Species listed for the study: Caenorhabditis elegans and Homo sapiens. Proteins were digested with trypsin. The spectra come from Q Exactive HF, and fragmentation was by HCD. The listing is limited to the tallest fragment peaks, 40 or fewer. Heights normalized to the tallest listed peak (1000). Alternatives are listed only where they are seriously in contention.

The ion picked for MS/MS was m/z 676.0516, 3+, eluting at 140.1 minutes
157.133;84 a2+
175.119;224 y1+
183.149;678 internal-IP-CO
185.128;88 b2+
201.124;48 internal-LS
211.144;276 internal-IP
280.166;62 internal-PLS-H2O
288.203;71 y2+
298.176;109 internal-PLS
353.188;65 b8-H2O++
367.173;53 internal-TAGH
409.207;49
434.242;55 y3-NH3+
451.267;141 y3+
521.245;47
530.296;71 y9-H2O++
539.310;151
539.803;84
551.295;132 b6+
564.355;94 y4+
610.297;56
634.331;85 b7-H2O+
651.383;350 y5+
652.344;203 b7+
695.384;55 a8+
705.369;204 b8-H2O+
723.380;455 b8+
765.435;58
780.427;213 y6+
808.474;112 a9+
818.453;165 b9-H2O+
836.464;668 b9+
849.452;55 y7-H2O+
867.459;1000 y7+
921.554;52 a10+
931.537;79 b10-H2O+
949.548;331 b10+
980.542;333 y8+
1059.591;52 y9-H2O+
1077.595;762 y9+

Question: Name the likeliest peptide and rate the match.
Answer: {"IATAGHTALIPLSESLYIR": 0.99}

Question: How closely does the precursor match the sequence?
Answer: The error is +3.5 ppm, given a calculated m/z of 676.0492.